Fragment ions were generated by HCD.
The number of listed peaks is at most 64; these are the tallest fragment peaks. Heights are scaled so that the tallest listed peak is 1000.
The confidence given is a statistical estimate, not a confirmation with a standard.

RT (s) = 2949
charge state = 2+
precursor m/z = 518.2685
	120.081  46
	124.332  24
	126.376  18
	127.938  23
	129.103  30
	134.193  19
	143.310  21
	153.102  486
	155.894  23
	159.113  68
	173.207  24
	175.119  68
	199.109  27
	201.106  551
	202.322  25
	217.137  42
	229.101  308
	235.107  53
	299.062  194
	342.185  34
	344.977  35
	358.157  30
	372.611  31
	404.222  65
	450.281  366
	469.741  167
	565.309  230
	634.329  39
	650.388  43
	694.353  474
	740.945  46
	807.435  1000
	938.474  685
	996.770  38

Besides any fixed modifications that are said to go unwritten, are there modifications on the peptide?
The answer is no.

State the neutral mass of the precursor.
Result 1034.522 Da; calc: (m/z − 1.00728) × 2.

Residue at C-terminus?
That is arginine (R).

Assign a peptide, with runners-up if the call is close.
PMLEDKFR (confident)

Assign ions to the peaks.
mz,ion
807.435,y6
938.474,y7
201.106,a2
694.353,y5
450.281,y3
229.101,b2
565.309,y4
469.741,y7++
175.119,y1
404.222,y6++
120.081,F immonium
342.185,b3

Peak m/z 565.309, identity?
Identity of m/z 565.309: y4 - the last 4 residues (DKFR), charge 1+.

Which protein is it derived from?
Transmembrane protein 266 (TMEM266, Q2M3C6), residues 501 to 508.